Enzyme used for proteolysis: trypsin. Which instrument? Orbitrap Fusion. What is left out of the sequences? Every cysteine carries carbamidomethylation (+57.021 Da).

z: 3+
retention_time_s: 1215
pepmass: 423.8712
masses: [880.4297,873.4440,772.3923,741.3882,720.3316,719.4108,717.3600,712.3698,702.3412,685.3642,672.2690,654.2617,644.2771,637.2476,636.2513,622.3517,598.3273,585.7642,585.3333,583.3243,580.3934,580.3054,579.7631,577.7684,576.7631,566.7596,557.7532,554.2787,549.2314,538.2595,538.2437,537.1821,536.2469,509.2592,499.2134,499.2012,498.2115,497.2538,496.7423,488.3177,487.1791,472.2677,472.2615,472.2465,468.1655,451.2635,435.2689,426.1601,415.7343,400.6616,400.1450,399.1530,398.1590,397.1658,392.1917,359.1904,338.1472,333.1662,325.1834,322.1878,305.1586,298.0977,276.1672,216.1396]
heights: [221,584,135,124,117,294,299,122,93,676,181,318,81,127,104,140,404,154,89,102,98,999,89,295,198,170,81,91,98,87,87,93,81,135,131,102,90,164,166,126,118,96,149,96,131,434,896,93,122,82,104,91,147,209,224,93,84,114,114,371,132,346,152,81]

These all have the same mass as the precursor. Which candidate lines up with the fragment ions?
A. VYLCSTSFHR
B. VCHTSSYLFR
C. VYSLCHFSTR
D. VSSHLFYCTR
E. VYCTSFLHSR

Option B: VCHTSSYLFR. Count of matched b and y ions: 2 for A, 10 for B, 2 for C, 2 for D and 1 for E.

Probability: 99%
Ions assigned:
| m/z | ion |
|---|---|
| 322.1878 | y2 |
| 435.2689 | y3 |
| 598.3273 | y4 |
| 685.3642 | y5 |
| 772.3923 | y6 |
| 873.4440 | y7 |
| 585.7642 | y9(2+) |
| 397.1658 | b3 |
| 498.2115 | b4 |
| 672.2690 | b6 |
| 305.1586 | y2-NH3 |
| 496.7423 | y8-H2O(2+) |
| 576.7631 | y9-H2O(2+) |
| 654.2617 | b6-H2O |
| 644.2771 | a6 |